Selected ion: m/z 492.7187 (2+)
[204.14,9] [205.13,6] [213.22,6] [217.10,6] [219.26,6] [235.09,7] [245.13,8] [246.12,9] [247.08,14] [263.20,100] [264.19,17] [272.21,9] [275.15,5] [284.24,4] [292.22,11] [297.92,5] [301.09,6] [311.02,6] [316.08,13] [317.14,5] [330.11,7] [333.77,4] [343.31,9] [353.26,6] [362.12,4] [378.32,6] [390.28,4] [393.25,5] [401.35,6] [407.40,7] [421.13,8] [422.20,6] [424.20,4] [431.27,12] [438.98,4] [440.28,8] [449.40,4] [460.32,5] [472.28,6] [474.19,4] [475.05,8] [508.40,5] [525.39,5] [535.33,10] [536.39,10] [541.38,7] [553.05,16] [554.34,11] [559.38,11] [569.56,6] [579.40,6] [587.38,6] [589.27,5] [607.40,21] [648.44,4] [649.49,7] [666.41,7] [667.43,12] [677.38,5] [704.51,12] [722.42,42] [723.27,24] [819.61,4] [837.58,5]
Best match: YKDEADPF
Est. probability: 0.99
Chemical formula: C45H61N9O16 | Calculated monoisotopic mass: 983.4236 Da | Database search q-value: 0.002 | Source protein: (thale cress) hypothetical protein (At3g04470, A0A384KM82) | Protein's organism: Arabidopsis thaliana | Measured neutral mass: 983.423 Da | Peptide ends: one end was not made by the enzyme | Stretches of unproven order: Y1-K2, P7-F8
Fragment matches: 245.13 y2-18 | 263.20 y2 | 275.15 b2-17 | 292.22 b2 | 378.32 y3 | 390.28 b3-17 | 407.40 b3 | 431.27 y4-18 | 536.39 b4 | 579.40 a5 | 589.27 b5-18 | 607.40 b5 | 722.42 b6 | 723.27 b6 isotope

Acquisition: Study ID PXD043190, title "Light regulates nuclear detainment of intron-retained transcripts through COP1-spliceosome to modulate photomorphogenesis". Material from Arabidopsis thaliana was analysed. Sample details: genotype: DCS4 overexpression (Flag tag); treatment: immunoprecipitation bait DCS4 (Flag tag). Digest: trypsin. Data were collected with HCD fragmentation on Orbitrap Fusion. Fragments were measured at unit resolution, so match them within 0.5 m/z.